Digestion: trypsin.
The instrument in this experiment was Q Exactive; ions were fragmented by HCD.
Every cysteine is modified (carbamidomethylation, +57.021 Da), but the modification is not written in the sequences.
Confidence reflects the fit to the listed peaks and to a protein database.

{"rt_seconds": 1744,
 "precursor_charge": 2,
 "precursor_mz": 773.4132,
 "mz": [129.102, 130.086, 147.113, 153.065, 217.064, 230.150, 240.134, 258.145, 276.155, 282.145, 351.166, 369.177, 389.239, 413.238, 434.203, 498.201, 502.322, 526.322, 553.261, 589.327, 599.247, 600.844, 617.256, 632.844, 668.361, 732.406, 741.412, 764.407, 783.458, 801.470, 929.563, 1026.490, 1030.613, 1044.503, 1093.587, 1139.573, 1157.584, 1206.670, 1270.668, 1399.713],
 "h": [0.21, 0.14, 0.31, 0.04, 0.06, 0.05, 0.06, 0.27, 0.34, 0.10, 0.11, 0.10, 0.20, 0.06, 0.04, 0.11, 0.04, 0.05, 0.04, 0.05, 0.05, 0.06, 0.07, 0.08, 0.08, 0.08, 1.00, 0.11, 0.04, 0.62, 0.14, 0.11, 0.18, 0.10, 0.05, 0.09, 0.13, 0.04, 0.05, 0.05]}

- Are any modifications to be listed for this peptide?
  Yes (cyclisation to pyroglutamate on the N-terminus and oxidation on M5).

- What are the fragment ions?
  147.113: y1; 276.155: y2; 389.239: y3; 502.322: y4; 801.470: y7; 929.563: y8; 1030.613: y9; 589.327: y10²⁺; 632.844: y11²⁺; 668.361: y12²⁺; 282.145: b3; 369.177: b4; 617.256: b6; 1044.503: b10; 1157.584: b11; 1270.668: b12; 1399.713: b13; 129.102: y1-H2O; 130.086: y1-NH3; 258.145: y2-H2O; 783.458: y7-H2O; 600.844: y11-CH4SO²⁺; 351.166: b4-H2O; 498.201: b5-H2O; 553.261: b6-CH4SO; 599.247: b6-H2O; 1026.490: b10-H2O; 1093.587: b11-CH4SO; 1139.573: b11-H2O; 1206.670: b12-CH4SO; 741.412: parent-CH4SO²⁺; 764.407: parent-H2O²⁺; 230.150: internal TK; 413.238: internal PTTI; 526.322: internal PTTII

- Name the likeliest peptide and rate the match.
  [-17.0265]-QVASM[+15.9949]TKPTTIIEK
Match probability: 99%

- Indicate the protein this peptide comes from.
  Fatty acid-binding protein, heart (FABP3, P05413), residues 32 to 45.